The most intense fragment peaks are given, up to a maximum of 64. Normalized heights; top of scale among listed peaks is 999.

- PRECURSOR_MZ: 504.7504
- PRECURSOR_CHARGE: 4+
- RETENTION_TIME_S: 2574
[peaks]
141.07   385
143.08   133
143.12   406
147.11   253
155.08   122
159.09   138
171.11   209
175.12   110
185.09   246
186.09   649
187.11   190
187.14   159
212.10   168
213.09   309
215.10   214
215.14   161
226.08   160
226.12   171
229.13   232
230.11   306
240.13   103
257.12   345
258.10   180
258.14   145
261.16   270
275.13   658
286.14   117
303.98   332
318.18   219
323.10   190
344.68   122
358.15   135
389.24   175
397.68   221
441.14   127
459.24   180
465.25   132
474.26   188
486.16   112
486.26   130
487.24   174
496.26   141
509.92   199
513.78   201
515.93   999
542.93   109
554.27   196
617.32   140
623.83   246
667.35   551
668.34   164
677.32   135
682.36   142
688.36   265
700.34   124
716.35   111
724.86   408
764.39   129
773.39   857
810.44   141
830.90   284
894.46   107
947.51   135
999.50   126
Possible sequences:
- GGAAVDPDSGLEHNAHVLEK - 99%
Molecular formula: C85H134N26O31 | Mass error: +0.8 ppm | Share of listed intensity explained: 42% | Bonds covered: 11 of 19 | Protein match: Poly [ADP-ribose] polymerase 1 (PARP1, P18493) | Location: 531-550 | Species: Bos taurus | Neutral mass: 2014.972 Da | Order taken from the database: G1-A3, G10-E12, N14-V17, L18-E19
Peak annotations:
515.93	y14(3+)
773.39	y14(2+)
186.09	b3
667.35	y12(2+)
724.86	y13(2+)
257.12	b4
830.90	y15(2+)
147.11	y1
623.83	y11(2+)
229.13	a4
554.27	y15(3+)
474.26	y8(2+)
389.24	y3
258.14	y2-H2O
810.44	y7
947.51	y8
465.25	y8-H2O(2+)
764.39	y14-H2O(2+)
286.14	int(AVD)
716.35	y13-NH3(2+)

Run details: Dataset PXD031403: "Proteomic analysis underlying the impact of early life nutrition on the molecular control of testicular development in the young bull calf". Taxon: Bos taurus. Digestion enzyme: trypsin. MS/MS on Q Exactive, fragmentation by HCD.